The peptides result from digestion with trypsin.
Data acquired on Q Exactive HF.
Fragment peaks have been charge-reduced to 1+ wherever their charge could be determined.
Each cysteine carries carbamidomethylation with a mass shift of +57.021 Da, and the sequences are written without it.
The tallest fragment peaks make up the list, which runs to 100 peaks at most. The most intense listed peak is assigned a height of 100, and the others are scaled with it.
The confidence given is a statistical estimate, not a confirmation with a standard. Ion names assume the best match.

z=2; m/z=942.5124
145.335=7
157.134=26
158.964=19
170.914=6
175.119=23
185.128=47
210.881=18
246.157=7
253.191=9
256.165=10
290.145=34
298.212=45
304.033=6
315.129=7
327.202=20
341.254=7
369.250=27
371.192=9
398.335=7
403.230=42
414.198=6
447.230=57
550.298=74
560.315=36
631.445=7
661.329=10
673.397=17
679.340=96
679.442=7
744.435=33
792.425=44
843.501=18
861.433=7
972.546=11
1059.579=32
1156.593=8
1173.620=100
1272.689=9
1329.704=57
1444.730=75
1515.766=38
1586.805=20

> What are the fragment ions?
157.13 (a2) | 175.12 (y1) | 185.13 (b2) | 246.16 (y2) | 256.17 (internal IAA) | 298.21 (b3) | 315.13 (internal AADG) | 341.25 (a4) | 369.25 (b4) | 371.19 (internal IAAD) | 447.23 (y4) | 560.32 (y5) | 673.40 (y6) | 744.44 (y7) | 843.50 (y8) | 972.55 (y9) | 1059.58 (y10) | 1156.59 (y11-NH3) | 1173.62 (y11) | 1272.69 (y12) | 1329.70 (y13) | 1444.73 (y14) | 1515.77 (y15) | 1586.81 (y16)

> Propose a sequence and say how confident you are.
AIIAADGVNSEVALISNAR
Posterior probability: 0.99
Alternatives: -